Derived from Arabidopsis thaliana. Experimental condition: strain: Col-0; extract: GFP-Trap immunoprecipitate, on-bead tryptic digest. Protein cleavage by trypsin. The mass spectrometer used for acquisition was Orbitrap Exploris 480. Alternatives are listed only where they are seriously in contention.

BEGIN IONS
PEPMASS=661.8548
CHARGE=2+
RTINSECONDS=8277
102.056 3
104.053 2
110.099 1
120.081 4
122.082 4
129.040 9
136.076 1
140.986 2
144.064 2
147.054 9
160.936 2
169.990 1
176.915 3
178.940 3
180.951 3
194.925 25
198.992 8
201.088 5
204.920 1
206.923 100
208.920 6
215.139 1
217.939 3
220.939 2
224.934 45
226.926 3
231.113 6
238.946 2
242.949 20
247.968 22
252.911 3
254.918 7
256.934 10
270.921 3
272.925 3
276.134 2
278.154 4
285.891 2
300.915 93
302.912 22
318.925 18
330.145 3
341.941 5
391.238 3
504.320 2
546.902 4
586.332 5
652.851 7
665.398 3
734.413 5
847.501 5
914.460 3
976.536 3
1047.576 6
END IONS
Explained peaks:
278.154 y2
391.238 y3
504.320 y4
734.413 y6
847.501 y7
976.536 y8
1047.576 y9
276.134 b2
330.145 b3-NH3
914.460 b8-H2O
652.851 parent-H2O^2
102.056 immonium E
104.053 immonium M
120.081 immonium F
Best match: QFAEIETLLMK (90%)
Calculated monoisotopic mass: 1321.6952 Da
Backbone bonds with an ion: 7 of 10
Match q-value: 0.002
Residues the ladder does not order: Q1-F2, E6-T7, M10-K11